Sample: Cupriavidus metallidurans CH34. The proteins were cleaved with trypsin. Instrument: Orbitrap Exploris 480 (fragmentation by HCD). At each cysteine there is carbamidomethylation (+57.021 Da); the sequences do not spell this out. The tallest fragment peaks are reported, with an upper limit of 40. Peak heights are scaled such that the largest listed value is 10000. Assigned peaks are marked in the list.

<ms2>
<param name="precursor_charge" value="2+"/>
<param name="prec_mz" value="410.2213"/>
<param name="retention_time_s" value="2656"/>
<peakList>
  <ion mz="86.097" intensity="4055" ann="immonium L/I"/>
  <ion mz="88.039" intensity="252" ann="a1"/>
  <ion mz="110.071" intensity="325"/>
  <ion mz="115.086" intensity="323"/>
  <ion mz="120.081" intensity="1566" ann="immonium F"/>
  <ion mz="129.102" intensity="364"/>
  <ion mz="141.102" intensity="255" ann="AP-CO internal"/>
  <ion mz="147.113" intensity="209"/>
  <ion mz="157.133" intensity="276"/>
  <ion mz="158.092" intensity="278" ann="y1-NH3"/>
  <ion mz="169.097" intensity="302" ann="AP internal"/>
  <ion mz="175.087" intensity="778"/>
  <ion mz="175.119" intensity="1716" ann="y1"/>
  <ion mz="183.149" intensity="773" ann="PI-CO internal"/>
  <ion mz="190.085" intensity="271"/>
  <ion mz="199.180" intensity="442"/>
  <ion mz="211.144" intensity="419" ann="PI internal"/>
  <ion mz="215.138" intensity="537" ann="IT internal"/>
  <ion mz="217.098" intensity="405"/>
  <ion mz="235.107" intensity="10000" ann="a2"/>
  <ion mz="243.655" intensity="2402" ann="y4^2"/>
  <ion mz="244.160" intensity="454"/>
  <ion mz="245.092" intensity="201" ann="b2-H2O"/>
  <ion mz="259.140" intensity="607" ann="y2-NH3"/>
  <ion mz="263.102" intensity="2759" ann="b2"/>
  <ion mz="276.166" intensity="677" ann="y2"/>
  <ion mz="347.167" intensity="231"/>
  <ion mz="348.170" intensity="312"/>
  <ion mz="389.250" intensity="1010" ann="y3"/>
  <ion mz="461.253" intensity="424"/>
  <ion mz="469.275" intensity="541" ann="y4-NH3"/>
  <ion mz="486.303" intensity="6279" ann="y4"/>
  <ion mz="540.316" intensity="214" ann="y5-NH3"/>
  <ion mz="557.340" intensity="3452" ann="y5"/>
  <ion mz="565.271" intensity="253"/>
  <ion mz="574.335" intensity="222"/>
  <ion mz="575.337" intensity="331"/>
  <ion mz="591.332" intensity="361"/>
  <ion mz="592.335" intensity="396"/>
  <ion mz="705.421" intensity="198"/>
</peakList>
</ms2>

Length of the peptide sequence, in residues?
Peptide length = 7 residues.

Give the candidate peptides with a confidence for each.
1. DFAPITR 99%